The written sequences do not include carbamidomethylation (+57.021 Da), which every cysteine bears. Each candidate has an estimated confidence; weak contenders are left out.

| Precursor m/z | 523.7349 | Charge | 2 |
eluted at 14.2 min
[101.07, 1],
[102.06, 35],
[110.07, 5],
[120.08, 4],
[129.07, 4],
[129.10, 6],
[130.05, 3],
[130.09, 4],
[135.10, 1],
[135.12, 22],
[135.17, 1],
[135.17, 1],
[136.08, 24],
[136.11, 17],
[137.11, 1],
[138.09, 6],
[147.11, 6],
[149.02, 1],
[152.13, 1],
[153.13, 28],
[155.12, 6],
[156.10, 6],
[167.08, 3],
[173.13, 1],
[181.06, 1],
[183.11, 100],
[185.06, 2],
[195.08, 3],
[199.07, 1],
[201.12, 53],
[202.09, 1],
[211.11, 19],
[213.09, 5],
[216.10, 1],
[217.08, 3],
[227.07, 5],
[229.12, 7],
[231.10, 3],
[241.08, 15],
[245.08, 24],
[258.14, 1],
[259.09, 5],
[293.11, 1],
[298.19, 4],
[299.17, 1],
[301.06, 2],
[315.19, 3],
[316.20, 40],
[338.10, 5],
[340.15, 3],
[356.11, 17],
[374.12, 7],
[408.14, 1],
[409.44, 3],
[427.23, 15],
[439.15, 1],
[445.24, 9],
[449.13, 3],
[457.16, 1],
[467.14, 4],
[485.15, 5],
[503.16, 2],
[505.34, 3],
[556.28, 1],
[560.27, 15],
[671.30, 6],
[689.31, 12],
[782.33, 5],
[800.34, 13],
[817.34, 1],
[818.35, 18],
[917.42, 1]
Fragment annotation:
y(1)	153.13
y(2)	316.20
y(3)	445.24
y(4)	560.27
y(5)	689.31
y(6)	818.35
y(7)	917.42
b(2)	229.12
y(1)-18	135.12
y(1)-17	136.11
y(2)-18	298.19
y(2)-17	299.17
y(3)-18	427.23
y(5)-18	671.30
y(6)-18	800.34
b(2)-18	211.11
b(3)-18	340.15
a(1)	102.06
a(2)	201.12
int ED-28	217.08
int ED-18	227.07
int EE-28	231.10
int EE-18	241.08
int ED	245.08
int EE	259.09
int EY	293.11
int EED-18	356.11
int EED	374.12
int DEY	408.14
int EEDE	503.16
immonium Y	136.08
Proposed sequence: EVEEDEYK[Label:13C(6)]
Certainty: 99%
Other candidates: none in contention
Monoisotopic mass: 1045.4547 Da
Precursor error: +0.5 ppm
Cleavages seen: 7 of 7
Source protein: Endoplasmin (Hsp90b1, P08113)
Location: 349-356
Species: Mus musculus
Observed mass: 1045.455 Da

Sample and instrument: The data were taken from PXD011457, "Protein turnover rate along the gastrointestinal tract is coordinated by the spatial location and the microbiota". The sample was sourced from Mus musculus. Sample details: treatment: germ-free. Digestion was done with trypsin. Fragmentation was carried out by HCD.